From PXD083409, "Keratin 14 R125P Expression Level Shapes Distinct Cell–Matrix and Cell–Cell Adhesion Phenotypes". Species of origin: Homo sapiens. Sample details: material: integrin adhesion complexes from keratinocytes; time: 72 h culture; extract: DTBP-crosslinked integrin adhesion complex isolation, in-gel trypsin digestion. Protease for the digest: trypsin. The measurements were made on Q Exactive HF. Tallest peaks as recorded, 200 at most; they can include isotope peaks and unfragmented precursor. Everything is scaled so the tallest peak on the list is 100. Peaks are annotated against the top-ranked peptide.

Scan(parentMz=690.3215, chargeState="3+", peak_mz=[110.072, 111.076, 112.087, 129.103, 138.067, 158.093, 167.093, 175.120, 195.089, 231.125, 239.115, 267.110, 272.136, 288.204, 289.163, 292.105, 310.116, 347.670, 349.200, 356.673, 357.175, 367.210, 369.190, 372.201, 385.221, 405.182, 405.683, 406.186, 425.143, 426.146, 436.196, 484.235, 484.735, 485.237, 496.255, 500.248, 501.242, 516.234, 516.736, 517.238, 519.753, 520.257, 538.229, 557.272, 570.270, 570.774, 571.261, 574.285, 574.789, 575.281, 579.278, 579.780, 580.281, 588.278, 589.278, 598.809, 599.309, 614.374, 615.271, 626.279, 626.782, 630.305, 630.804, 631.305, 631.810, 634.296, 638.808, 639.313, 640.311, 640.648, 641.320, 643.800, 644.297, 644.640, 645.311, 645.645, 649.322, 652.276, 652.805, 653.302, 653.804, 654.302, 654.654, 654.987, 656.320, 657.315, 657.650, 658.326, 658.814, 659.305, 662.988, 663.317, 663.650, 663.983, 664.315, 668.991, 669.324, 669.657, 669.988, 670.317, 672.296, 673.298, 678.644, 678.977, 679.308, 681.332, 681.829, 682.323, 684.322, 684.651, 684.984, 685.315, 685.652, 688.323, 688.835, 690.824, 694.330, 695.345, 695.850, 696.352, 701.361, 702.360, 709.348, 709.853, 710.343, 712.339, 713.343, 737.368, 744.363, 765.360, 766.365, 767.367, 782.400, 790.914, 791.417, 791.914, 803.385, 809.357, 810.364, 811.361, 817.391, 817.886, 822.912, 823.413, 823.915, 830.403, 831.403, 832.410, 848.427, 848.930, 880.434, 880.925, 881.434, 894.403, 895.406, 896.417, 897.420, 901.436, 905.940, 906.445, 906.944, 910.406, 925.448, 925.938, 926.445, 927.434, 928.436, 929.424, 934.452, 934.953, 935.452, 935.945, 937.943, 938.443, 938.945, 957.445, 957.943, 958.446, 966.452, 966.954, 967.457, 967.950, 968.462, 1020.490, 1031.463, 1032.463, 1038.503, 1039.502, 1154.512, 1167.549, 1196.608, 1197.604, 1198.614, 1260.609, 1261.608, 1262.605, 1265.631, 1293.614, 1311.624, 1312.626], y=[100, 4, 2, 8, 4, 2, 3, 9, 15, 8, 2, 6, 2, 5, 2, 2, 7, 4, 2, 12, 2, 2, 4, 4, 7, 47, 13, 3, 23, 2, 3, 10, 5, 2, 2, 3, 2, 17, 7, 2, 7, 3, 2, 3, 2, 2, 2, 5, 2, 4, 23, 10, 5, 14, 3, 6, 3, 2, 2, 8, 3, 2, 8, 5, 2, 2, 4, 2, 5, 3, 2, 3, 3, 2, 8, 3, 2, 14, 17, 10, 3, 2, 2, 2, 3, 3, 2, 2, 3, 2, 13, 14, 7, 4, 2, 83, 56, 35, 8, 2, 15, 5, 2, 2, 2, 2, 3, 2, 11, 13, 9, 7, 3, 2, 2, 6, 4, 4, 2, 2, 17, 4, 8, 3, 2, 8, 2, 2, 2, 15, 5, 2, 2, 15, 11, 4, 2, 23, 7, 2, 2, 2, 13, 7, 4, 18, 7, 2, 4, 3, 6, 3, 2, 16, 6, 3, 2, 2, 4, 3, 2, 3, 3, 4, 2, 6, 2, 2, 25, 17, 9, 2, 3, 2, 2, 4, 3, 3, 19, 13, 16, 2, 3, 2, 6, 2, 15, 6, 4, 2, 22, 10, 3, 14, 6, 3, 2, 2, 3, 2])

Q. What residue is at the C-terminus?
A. It is arginine (R).

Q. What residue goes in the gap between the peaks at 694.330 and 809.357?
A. A residue mass of 115.027, that of asparagine (N) with deamidation, matches the observed gap of 115.027.

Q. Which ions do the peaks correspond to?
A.
mz,ion
175.120,y1 +R
289.163,y2 +N
436.196,y3 +M[+15.9949]
652.276,y5 +SE
765.360,y6 +I
894.403,y7 +E
1031.463,y8 +H
516.234,y8^2
1260.609,y10 +TK
630.804,y10^2
688.323,y11^2 +N[+0.9840]
822.912,y13^2 +LR
880.434,y14^2 +D
937.943,y15^2 +D
966.452,y16^2 +G
644.640,y16^3
195.089,b2 +HG
310.116,b3 +D
425.143,b4 +D
538.229,b5 +L
694.330,b6 +R
347.670,b6^2
809.357,b7 +N[+0.9840]
405.182,b7^2
910.406,b8 +T
1038.503,b9 +K
519.753,b9^2
652.805,b11^2 +HE
709.348,b12^2 +I
817.391,b14^2 +SE
158.093,y1-NH3
272.136,y2-NH3
372.201,y3-CH4SO
501.242,y4-CH4SO
588.278,y5-CH4SO
701.361,y6-CH4SO
830.403,y7-CH4SO
484.235,y8-CH4SO^2
1196.608,y10-CH4SO
598.809,y10-CH4SO^2
656.320,y11-CH4SO^2
790.914,y13-CH4SO^2
848.427,y14-CH4SO^2
905.940,y15-CH4SO^2
929.424,y15-NH3^2
934.452,y16-CH4SO^2
957.445,y16-H2O^2
292.105,b3-H2O
1020.490,b9-H2O
579.278,b10-H2O^2
643.800,b11-H2O^2
167.093,a2
668.991,p-CH4SO^3
684.322,p-H2O^3
239.115,int HE-CO
267.110,int HE
349.200,int TKH-H2O
367.210,int TKH
385.221,int DLR
496.255,int TKHE
500.248,int DDLR
110.072,immonium H
112.087,immonium R-NH3
111.076,immonium H iso1
405.683,b7^2 iso1
406.186,b7^2 iso2
426.146,b4 iso1
484.735,y8-CH4SO^2 iso1
485.237,y8-CH4SO^2 iso2
516.736,y8^2 iso1
517.238,y8^2 iso2
520.257,b9^2 iso1
579.780,b10-H2O^2 iso1
580.281,b10-H2O^2 iso2
589.278,y5-CH4SO iso1
599.309,y10-CH4SO^2 iso1
631.305,y10^2 iso1
631.810,y10^2 iso2
644.297,b11-H2O^2 iso1
653.302,b11^2 iso1
653.804,b11^2 iso2
654.302,b11^2 iso3
669.324,p-CH4SO^3 iso1
669.657,p-CH4SO^3 iso2
669.988,p-CH4SO^3 iso3
684.651,p-H2O^3 iso1
684.984,p-H2O^3 iso2
685.315,p-H2O^3 iso3
702.360,y6-CH4SO iso1
709.853,b12^2 iso1
766.365,y6 iso1
767.367,y6 iso2
791.417,y13-CH4SO^2 iso1
791.914,y13-CH4SO^2 iso2
810.364,b7 iso1
811.361,b7 iso2
817.886,b14^2 iso1
823.413,y13^2 iso1
823.915,y13^2 iso2
831.403,y7-CH4SO iso1
832.410,y7-CH4SO iso2
848.930,y14-CH4SO^2 iso1
895.406,y7 iso1
896.417,y7 iso2
897.420,y7 iso3
906.445,y15-CH4SO^2 iso1
906.944,y15-CH4SO^2 iso2
934.953,y16-CH4SO^2 iso1
935.452,y16-CH4SO^2 iso2
935.945,y16-CH4SO^2 iso3
938.443,y15^2 iso1
938.945,y15^2 iso2
957.943,y16-H2O^2 iso1
958.446,y16-H2O^2 iso2
966.954,y16^2 iso1
967.457,y16^2 iso2
967.950,y16^2 iso3
1032.463,y8 iso1
1039.502,b9 iso1
1197.604,y10-CH4SO iso1
1198.614,y10-CH4SO iso2
1261.608,y10 iso1
1262.605,y10 iso2

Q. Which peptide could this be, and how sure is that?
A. HGDDLRN[+0.9840]TKHEISEM[+15.9949]NR 0.99